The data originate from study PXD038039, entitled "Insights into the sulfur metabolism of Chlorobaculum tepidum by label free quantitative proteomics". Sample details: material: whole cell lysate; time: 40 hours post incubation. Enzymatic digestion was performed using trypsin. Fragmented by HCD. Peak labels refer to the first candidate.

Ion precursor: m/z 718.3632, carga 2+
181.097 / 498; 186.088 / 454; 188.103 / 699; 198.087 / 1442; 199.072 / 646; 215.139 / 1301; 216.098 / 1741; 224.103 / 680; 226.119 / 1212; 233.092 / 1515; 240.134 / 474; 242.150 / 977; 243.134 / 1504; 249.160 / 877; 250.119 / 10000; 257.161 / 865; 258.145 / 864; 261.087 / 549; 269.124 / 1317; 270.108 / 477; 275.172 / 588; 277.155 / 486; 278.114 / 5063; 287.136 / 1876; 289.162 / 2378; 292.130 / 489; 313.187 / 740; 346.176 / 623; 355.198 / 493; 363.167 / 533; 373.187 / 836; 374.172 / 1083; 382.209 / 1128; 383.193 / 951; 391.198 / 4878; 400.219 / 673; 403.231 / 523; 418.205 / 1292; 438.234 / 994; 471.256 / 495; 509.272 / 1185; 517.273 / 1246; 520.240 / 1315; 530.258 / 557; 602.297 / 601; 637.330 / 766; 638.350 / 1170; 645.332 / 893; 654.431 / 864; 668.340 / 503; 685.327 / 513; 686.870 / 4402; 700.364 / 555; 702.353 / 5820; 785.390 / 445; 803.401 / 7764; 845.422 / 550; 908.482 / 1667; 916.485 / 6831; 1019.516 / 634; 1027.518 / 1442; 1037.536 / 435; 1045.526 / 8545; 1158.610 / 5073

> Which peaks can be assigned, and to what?
m/z 289.162: y3 +GGR
m/z 418.205: y4 +E
m/z 517.273: y5 +V
m/z 645.332: y6 +Q
m/z 702.353: y7 +G
m/z 803.401: y8 +T
m/z 916.485: y9 +L
m/z 1045.526: y10 +E
m/z 1158.610: y11 +L
m/z 278.114: b2 +NY
m/z 391.198: b3 +L
m/z 520.240: b4 +E
m/z 685.327: y7-NH3
m/z 785.390: y8-H2O
m/z 1027.518: y10-H2O
m/z 261.087: b2-NH3
m/z 373.187: b3-H2O
m/z 374.172: b3-NH3
m/z 250.119: a2
m/z 186.088: internal-GQ
m/z 215.139: internal-LT
m/z 243.134: internal-LE
m/z 249.160: internal-YL-CO
m/z 269.124: internal-TGQ-H2O
m/z 277.155: internal-YL
m/z 287.136: internal-TGQ
m/z 400.219: internal-LTGQ

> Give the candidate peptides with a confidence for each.
NYLELTGQVEGGR (very high, 99%)

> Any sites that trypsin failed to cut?
None present.

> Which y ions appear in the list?
y3, y4, y5, y6, y7, y8, y9, y10 and y11.